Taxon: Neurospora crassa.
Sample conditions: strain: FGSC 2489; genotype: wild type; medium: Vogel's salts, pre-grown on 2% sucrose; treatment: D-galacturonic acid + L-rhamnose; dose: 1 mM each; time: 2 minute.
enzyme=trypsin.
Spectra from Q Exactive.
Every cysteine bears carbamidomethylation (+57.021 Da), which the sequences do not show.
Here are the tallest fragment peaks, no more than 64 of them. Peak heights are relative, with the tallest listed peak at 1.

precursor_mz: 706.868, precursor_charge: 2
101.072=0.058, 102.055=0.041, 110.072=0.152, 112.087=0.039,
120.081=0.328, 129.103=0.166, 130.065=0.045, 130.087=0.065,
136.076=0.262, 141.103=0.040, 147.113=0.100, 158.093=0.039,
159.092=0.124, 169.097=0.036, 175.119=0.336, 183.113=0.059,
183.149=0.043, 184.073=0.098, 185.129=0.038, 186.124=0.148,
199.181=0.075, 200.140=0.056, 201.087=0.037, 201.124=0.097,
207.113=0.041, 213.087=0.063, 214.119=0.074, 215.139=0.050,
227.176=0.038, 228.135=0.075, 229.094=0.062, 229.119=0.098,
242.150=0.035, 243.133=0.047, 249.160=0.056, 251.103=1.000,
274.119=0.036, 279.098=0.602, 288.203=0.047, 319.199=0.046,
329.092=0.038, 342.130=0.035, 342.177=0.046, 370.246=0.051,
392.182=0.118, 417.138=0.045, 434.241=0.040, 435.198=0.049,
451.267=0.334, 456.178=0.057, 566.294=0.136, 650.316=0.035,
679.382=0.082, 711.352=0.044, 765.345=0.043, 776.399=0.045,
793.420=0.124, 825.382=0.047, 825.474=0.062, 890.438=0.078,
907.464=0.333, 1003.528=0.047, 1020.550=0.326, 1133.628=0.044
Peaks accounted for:
- 112.087: immonium R-NH3
- 136.076: immonium Y
- 158.093: y1-NH3
- 175.119: y1
- 199.181: int. IL-CO
- 200.140: int. LN-CO
- 201.124: int. ID-CO
- 227.176: int. IL
- 228.135: int. LN
- 229.094: int. NN
- 229.119: int. ID
- 251.103: a2
- 279.098: b2
- 288.203: y2
- 342.177: int. LNN
- 392.182: b3
- 434.241: y3-NH3
- 451.267: y3
- 566.294: y4
- 679.382: y5
- 776.399: y6-NH3
- 793.420: y6
- 890.438: y7-NH3
- 907.464: y7
- 1003.528: y8-NH3
- 1020.550: y8
- 1133.628: y9
Best candidate: DYILNNIDYLR as its M+1 isotope, probable, 90%
PTMs: none
Chemical formula: C64H98N16O20
Calculated monoisotopic mass: 1410.7143 Da
Intensity explained: 64%
Backbone bonds with an ion: 9 of 10
Stretches of unproven order: D1-Y2